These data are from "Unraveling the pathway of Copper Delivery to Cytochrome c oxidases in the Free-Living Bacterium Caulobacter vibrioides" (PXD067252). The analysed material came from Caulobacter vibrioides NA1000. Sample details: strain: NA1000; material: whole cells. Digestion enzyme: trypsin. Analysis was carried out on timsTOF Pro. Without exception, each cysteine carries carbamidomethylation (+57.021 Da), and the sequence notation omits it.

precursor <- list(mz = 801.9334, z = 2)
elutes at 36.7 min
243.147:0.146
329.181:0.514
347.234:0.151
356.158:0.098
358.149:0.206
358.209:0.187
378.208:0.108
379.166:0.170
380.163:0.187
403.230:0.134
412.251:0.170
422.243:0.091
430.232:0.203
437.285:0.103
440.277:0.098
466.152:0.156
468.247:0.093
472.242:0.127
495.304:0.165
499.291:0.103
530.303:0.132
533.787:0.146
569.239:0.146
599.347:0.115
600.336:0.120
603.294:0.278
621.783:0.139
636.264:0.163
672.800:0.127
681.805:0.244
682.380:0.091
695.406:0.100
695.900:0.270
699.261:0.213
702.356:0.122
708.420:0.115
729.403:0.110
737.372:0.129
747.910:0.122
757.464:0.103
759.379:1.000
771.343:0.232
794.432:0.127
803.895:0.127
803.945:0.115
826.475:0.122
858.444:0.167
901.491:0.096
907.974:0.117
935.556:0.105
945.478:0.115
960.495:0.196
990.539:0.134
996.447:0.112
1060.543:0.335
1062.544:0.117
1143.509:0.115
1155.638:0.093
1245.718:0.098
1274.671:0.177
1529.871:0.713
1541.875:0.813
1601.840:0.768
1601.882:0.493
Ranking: {"SQLTLTTVGVMNPNK": "70%", "SQLTITTVGVMNPNK": "30%"}
Mass alone cannot separate the I and L versions.
Measured neutral mass: 1601.852 Da
Fragment ions for the leading candidate:
m/z 329.181: b3
m/z 358.209: y3
m/z 430.232: b4
m/z 603.294: y5
m/z 702.356: y6
m/z 759.379: y7
m/z 826.475: b8-H2O
m/z 858.444: y8
m/z 901.491: b9
m/z 1060.543: y10
m/z 1274.671: y12